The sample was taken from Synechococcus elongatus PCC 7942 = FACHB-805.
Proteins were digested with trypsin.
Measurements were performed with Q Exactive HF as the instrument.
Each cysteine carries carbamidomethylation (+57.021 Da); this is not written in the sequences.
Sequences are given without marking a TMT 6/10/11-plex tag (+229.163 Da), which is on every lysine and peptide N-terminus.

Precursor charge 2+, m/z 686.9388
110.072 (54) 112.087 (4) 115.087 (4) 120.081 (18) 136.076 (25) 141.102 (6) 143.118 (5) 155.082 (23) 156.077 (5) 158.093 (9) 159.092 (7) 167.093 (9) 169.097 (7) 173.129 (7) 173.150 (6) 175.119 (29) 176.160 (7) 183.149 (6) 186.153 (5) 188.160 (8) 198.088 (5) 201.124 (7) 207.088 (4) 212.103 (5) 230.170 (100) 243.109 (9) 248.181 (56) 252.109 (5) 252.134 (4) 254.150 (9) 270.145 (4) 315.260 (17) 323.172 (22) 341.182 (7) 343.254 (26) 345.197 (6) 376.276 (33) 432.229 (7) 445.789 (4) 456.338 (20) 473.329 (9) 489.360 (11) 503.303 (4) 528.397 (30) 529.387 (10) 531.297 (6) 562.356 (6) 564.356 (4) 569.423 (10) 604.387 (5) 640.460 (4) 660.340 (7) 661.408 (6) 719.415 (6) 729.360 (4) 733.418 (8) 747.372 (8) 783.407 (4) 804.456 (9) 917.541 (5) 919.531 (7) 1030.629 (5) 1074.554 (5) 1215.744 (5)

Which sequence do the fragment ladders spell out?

The uncharged mass of the precursor at m/z 686.9388 (2+) is 1371.863 Da.

Beginning at water plus a proton (19.018), read the y ions from the C-terminus:
y1 376.276: +357.258 = K(+229.16)
y2 562.356: +186.080 = W
y4 733.418: +171.062 = possibly G + N
y5 804.456: +71.038 = A
y6 917.541: +113.085 = L/I
y7 1030.629: +113.088 = L/I
Going from the last y ion to the whole peptide (MH+): 342.24 = L/I with the terminal +229.16

b ladder from the N-terminus, baseline proton = 1.007:
b1 343.254: +342.247 = L/I with the terminal +229.16
b2 456.338: +113.084 = L/I
b3 569.423: +113.085 = L/I
b4 640.460: +71.037 = A

Sequence with mass gaps: LLLA[171.062]WK. Mass does not tell L from I, so L stands for either.

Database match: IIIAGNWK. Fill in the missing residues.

The gap of 171.062 is GN, calculated 171.064.
Peptide mass: 1371.864 Da (calculated).

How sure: 99%
Assignments: 159.092 Imm-W, 230.170 intact tag, 315.260 a1, 343.254 b1, 376.276 y1, 456.338 b2, 562.356 y2, 569.423 b3, 640.460 b4, 733.418 y4, 804.456 y5, 917.541 y6, 1030.629 y7